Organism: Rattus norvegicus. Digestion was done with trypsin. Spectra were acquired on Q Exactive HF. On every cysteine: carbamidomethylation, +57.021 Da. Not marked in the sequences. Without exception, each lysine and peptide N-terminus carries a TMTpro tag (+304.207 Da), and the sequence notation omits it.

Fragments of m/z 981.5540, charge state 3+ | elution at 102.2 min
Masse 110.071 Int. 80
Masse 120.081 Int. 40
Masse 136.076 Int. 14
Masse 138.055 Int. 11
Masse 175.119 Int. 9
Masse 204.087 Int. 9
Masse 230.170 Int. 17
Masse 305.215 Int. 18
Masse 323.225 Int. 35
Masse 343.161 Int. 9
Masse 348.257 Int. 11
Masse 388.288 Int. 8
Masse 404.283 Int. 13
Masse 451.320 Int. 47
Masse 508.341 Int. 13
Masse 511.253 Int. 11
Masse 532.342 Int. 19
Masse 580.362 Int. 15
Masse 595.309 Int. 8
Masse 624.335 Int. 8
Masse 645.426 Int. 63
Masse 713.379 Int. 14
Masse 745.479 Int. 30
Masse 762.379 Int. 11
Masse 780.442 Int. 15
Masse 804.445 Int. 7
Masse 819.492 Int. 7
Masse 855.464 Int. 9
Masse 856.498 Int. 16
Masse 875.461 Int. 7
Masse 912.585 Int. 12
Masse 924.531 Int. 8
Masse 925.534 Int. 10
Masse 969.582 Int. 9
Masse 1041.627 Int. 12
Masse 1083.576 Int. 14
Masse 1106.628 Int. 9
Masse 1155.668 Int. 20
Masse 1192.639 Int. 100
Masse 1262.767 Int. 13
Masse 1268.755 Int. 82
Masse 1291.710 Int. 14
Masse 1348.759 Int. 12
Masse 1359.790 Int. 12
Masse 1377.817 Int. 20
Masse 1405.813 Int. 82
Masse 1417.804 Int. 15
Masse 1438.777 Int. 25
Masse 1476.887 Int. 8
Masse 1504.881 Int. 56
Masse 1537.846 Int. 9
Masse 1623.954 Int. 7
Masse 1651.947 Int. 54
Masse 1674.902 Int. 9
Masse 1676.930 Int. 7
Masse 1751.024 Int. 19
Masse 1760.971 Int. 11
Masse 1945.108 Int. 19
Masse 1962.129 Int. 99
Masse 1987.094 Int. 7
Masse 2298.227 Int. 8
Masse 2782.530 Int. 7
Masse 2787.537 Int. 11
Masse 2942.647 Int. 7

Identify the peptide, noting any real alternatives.
VQIPGLENLHVFVPDSLAEEK - firm, 99%

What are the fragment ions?
y(1) (451.32); y(2) (580.36); y(4) (780.44); y(8) (1192.64); y(9) (1291.71); y(10) (1438.78); y(11) (1537.85); y(12) (1674.90); y(18) (2298.23); y(19)^3 (804.45); b(1) (404.28); b(2) (532.34); b(3) (645.43); b(6) (912.59); b(7) (1041.63); b(8) (1155.67); b(9) (1268.76); b(10) (1405.81); b(11) (1504.88); b(12) (1651.95); b(13) (1751.02); b(14)^2 (924.53); a(10) (1377.82); a(11) (1476.89); a(12) (1623.95); prec (2942.65); internal-PGLEN (511.25); internal-PGLENL (624.34); imm H (110.07); imm F (120.08); intact tag (305.22)